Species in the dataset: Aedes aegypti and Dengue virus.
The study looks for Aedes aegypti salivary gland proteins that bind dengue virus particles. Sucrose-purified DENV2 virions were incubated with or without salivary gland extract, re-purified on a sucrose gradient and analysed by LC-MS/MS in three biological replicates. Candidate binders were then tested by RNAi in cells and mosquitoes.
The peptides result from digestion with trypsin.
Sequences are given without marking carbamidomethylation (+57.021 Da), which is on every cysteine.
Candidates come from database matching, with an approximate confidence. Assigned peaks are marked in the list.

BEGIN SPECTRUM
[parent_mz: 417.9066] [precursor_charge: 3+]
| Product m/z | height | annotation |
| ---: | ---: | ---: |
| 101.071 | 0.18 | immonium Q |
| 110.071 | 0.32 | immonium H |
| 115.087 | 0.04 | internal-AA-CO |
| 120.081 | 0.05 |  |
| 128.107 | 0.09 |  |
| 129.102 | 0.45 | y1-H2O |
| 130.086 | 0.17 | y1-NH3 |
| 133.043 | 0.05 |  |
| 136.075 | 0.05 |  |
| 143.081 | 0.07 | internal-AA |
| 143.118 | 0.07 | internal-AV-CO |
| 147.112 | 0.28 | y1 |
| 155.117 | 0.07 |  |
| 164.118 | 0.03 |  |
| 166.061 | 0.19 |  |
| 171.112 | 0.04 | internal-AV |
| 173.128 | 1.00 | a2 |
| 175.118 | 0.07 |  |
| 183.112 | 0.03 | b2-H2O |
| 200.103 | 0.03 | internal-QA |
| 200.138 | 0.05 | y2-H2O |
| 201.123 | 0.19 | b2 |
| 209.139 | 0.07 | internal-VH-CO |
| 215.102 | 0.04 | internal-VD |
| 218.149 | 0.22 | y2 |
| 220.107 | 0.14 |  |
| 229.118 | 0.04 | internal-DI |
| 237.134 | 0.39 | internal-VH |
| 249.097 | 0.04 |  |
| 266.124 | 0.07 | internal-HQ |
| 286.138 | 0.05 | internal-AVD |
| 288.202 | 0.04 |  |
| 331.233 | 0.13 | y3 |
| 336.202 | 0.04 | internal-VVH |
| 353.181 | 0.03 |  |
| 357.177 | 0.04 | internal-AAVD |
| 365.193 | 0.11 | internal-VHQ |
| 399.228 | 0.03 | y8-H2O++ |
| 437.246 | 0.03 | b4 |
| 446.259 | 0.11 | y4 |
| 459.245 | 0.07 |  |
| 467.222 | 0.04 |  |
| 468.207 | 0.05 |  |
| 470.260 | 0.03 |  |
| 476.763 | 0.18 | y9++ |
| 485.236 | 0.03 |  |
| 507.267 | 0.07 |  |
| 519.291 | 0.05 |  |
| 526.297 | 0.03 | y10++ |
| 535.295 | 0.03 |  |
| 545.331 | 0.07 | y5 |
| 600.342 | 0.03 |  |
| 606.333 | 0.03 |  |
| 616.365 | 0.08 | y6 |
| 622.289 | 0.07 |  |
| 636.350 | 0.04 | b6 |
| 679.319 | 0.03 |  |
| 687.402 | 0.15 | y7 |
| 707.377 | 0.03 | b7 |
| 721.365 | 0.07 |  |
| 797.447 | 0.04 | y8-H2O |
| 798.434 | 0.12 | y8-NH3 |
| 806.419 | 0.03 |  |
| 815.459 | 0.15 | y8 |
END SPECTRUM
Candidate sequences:
- TVVHQAAVDIAK (confident, 99%)
Intensity explained: 78%; Cleavages seen: 10 of 11; Order not shown by the fragments: T1-V2